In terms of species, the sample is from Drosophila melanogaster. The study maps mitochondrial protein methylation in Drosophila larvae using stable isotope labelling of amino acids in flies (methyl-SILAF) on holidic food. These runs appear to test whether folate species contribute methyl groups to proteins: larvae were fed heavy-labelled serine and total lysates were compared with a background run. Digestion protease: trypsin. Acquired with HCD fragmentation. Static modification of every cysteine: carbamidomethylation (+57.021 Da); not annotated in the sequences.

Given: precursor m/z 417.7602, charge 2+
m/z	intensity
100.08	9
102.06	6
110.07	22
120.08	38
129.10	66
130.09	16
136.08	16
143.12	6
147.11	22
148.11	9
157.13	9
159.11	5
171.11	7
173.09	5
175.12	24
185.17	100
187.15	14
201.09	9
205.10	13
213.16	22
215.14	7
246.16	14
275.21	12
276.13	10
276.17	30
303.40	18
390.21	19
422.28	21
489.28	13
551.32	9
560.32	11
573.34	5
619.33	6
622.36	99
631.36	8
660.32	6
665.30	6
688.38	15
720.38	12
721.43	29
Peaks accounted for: y1+ +K = 147.11, y2+ +K = 275.21, y3+ +F = 422.28, y4+ +E = 551.32, y5+ +A = 622.36, y6+ +V = 721.43, b2+ +LV = 213.16, y1-H2O+ = 129.10, y1-NH3+ = 130.09, a2+ = 185.17, int(VA-CO) = 143.12, int(VA) = 171.11, int(AE-CO) = 173.09, int(AE) = 201.09, int(FK) = 276.17, E immonium = 102.06, F immonium = 120.08
Peptide call: LVAEFKK
Est. probability: 99%
Formula: C40H67N9O10 | Calculated mass: 833.5011 Da | Error: +5.7 ppm | Explained intensity: 65% | Bond coverage: 6 of 6 | Protein: Heat shock 70 kDa protein cognate 5 (Hsc70-5, P29845) | Specificity: one end was not made by the enzyme